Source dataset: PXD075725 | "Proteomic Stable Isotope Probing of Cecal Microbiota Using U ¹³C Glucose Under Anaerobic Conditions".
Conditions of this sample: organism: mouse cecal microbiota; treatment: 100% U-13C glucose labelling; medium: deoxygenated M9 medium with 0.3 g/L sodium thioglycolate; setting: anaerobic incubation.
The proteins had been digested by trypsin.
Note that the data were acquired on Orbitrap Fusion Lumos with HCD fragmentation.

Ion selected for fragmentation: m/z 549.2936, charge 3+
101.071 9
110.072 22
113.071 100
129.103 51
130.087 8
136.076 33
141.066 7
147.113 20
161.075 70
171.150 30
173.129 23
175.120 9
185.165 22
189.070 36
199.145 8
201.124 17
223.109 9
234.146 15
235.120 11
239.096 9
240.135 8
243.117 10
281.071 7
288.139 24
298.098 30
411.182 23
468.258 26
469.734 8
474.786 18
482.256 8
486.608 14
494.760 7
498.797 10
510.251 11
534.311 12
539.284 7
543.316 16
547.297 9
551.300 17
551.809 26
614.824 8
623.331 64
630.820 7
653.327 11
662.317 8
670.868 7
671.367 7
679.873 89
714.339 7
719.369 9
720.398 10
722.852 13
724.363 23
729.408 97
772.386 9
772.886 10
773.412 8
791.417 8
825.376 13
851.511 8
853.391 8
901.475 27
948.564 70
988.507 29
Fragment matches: 147.113 -> y1 +K | 234.146 -> y2 +S | 468.258 -> y4 +PH | 851.511 -> y8 | 948.564 -> y9 +P | 474.786 -> y9^2 | 543.316 -> y10^2 +H | 623.331 -> y11^2 +C(cam) | 679.873 -> y12^2 +I | 729.408 -> y13^2 +V | 486.608 -> y13^3 | 189.070 -> b2 +GM | 288.139 -> b3 +V | 129.103 -> y1-H2O | 130.087 -> y1-NH3 | 534.311 -> y10-H2O^2 | 614.824 -> y11-NH3^2 | 670.868 -> y12-H2O^2 | 671.367 -> y12-NH3^2 | 720.398 -> y13-H2O^2 | 161.075 -> a2 | 171.150 -> internal VV-CO | 199.145 -> internal VV | 235.120 -> internal HP | 298.098 -> internal C(cam)H | 411.182 -> internal IC(cam)H | 510.251 -> internal VIC(cam)H | 110.072 -> imm. H
First choice: GMVIC(cam)HPGVVKPHSK
Reliability: almost certain, 99%
Runners-up: none
Mods: carbamidomethylation on C5
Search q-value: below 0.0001
Order not fixed by the main ion series: G1-M2, G8-K11, P12-H13